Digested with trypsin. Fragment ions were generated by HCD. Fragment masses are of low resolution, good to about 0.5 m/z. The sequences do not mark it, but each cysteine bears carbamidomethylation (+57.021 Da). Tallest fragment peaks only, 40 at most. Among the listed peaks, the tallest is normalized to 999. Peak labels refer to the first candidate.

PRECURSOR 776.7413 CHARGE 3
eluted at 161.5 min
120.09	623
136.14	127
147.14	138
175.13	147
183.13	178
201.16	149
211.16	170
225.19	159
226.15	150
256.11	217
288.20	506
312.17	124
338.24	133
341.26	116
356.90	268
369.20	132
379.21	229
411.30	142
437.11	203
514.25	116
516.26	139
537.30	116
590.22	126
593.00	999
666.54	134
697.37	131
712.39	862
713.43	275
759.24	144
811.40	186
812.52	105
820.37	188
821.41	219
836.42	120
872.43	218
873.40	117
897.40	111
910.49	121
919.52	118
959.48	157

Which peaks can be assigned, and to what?
y1 at 175.13; y2 at 288.20; y4 at 516.26; y6 at 712.39; y6^2 at 356.90; y7 at 872.43; y8 at 959.48; y11^2 at 593.00; y12^2 at 666.54; b3 at 256.11; b4 at 369.20; b6 at 537.30; b9 at 910.49; Imm-F at 120.09; Imm-Y at 136.14; y6 M+1 at 713.43; y7 M+1 at 873.40

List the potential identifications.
{"SAPLPAPLYSFPGASCPVLDLR": "99%"}

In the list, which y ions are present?
y1, y2, y4, y6, y7, y8, y11 and y12.

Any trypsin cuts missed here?
Count: 0.